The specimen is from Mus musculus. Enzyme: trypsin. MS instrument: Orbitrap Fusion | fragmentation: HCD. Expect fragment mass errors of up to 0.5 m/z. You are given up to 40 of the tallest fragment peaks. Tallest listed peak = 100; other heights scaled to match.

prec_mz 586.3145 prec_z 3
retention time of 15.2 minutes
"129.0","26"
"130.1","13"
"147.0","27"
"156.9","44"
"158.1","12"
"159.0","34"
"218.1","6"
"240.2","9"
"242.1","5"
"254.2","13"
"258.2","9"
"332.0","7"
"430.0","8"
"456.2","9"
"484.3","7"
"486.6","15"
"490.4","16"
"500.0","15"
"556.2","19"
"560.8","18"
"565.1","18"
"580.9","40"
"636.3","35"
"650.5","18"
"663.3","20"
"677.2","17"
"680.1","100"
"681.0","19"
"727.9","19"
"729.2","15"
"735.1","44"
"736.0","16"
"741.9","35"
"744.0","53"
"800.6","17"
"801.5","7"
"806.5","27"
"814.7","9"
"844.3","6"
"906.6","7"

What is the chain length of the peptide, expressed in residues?
Its length is 14 residues.

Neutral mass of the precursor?
Mass (neutral) 1755.922 Da, computed as (m/z − 1.00728) × 3.

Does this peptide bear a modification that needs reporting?
The answer is no.

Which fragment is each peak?
680.1 y11++ | 744.0 y12++ | 636.3 y10++ | 741.9 b12++ | 147.0 y1+ | 129.0 a1+ or y1-H2O+ | 556.2 b9++ | 677.2 b11++ | 500.0 b8++ | 729.2 b6+ | 242.1 a2+

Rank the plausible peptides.
RIESENLRIQNEQK
Estimated confidence: secure

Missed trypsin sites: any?
Missed after R1 and R8; count 2.

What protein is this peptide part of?
Microtubule-associated protein 9 (Map9, Q3TRR0), residues 447 to 460.